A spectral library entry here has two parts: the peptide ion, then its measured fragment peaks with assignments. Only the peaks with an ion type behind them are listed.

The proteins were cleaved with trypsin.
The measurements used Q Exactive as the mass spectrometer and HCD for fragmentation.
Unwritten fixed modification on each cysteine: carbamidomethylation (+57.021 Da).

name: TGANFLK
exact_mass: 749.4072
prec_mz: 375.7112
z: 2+
mz: [74.061,84.081,86.097,87.056,101.071,120.081,129.066,129.102,130.086,131.082,141.065,147.113,159.076,186.088,212.103,230.112,234.123,243.108,260.197,262.118,333.154,366.705,390.175,407.264,491.225,521.307,592.346,649.366]
rel: [1.000,0.080,0.123,0.041,0.040,0.082,0.021,0.107,0.106,0.197,0.037,0.176,0.281,0.039,0.012,0.014,0.011,0.069,0.093,0.019,0.079,0.017,0.080,0.053,0.011,0.106,0.215,0.422]
ann: ["a(1)","imm K-NH3","imm L/I","imm N","GA-CO internal","imm F","GA internal","y(1)-H2O","y(1)-NH3","a(2)","b(2)-H2O","y(1)","b(2)","AN internal","b(3)-H2O","b(3)","NF-CO internal","GAN internal","y(2)","NF internal","ANF internal","prec-H2O 2+","GANF internal","y(3)","b(5)","y(4)","y(5)","y(6)"]
Confidence: 99%

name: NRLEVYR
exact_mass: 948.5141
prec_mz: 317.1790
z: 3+
mz: [72.082,84.045,86.097,87.056,102.055,112.087,136.076,157.108,158.092,169.594,175.119,219.129,254.125,257.142,271.151,321.155,338.182,356.240,367.208,384.234,418.242,437.250,485.282,496.253,513.277,548.282,566.294,679.374]
rel: [0.735,0.251,1.000,0.115,0.376,0.061,0.246,0.032,0.097,0.015,0.566,0.029,0.357,0.030,0.410,0.133,0.837,0.065,0.034,0.205,0.087,0.417,0.113,0.042,0.319,0.195,0.084,0.015]
ann: ["imm V","imm E-H2O","imm L/I","a(1)","imm E","imm R-NH3","imm Y","y(1)-H2O","y(1)-NH3","y(2) 2+","y(1)","y(3) 2+","b(2)-NH3","b(4) 2+","b(2)","y(2)-NH3","y(2)","a(3)","b(3)-NH3","b(3)","y(6) 2+","y(3)","a(4)","b(4)-NH3","b(4)","y(4)-H2O","y(4)","y(5)"]
Confidence: 99%

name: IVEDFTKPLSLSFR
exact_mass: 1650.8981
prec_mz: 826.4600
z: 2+
mz: [120.081,175.119,185.165,201.124,213.160,229.118,230.150,342.203,344.147,346.140,364.150,392.146,409.221,457.229,474.289,491.213,493.192,522.304,576.303,598.346,604.298,609.337,613.344,655.860,687.334,705.344,711.377,720.379,769.914,817.450,819.472,833.442,947.568,1048.615,1195.683,1310.712,1439.752]
rel: [0.103,0.152,0.271,0.037,0.235,0.031,0.074,0.045,0.056,0.059,0.036,0.043,0.049,0.130,0.037,0.039,0.049,0.025,0.066,0.086,0.053,0.050,0.077,0.138,0.042,0.048,0.059,0.327,0.138,0.091,1.000,0.026,0.235,0.267,0.135,0.109,0.171]
ann: ["imm F","y(1)","a(2)","LS internal","b(2)","VE internal","TK internal","b(3)","VED internal","DFT-H2O internal","DFT internal","EDF internal","y(3)","b(4)","y(8) 2+","VEDF internal","EDFT internal","y(4)","a(5)","y(10) 2+","b(5)","y(5)","b(11)-H2O 2+","y(11) 2+","b(6)-H2O","b(6)","y(12)-H2O 2+","y(12) 2+","y(13) 2+","prec-H2O 2+","y(7)","b(7)","y(8)","y(9)","y(10)","y(11)","y(12)"]
Confidence: 99%

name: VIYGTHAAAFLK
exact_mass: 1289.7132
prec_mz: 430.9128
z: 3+
mz: [110.072,120.081,129.102,130.087,136.076,147.113,185.165,213.160,214.118,260.197,275.171,290.149,351.177,379.221,407.267,458.256,530.782,539.788,549.341,596.327,620.375,757.441,915.495]
rel: [0.224,0.418,0.423,0.274,0.358,0.422,1.000,0.179,0.078,0.145,0.101,0.023,0.023,0.291,0.024,0.188,0.079,0.498,0.103,0.049,0.183,0.089,0.081]
ann: ["imm H","imm F","y(1)-H2O","y(1)-NH3","imm Y","y(1)","a(2)","b(2)","AAA internal","y(2)","y(5) 2+","AAF internal","HAAA internal","y(7) 2+","y(3)","y(9) 2+","y(10)-H2O 2+","y(10) 2+","y(5)","y(11) 2+","y(6)","y(7)","y(9)"]
Confidence: 99%